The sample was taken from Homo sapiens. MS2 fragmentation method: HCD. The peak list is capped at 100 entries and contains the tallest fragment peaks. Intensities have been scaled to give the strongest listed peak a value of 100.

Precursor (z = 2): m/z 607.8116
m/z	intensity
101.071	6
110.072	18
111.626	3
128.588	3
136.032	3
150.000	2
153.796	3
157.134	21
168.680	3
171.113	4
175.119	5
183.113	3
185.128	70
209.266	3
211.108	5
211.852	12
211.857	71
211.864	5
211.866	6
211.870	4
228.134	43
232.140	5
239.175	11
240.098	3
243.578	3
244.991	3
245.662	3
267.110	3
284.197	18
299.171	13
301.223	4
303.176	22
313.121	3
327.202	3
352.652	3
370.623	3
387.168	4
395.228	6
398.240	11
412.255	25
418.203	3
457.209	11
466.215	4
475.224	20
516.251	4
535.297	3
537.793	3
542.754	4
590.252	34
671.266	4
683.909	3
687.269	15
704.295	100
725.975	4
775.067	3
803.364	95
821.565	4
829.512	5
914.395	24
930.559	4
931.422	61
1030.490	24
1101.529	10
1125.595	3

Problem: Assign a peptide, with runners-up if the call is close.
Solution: IAVQVNN[Deamidated]GDAGR (confidence 0.99)

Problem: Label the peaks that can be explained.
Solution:
immonium Q 101.071
a2+ 157.134
int. AV 171.113
y1+ 175.119
b2+ 185.128
int. VQ 228.134
y2+ 232.140
b3+ 284.197
int. AVQ 299.171
y3+ 303.176
int. VQV 327.202
y7++ 352.652
b4-NH3+ 395.228
int. AVQV 398.240
b4+ 412.255
y4+ 418.203
y9++ 466.215
y5+ 475.224
y11-NH3++ 542.754
y6+ 590.252
y7-NH3+ 687.269
y7+ 704.295
y8+ 803.364
y9-NH3+ 914.395
y9+ 931.422
y10+ 1030.490
y11+ 1101.529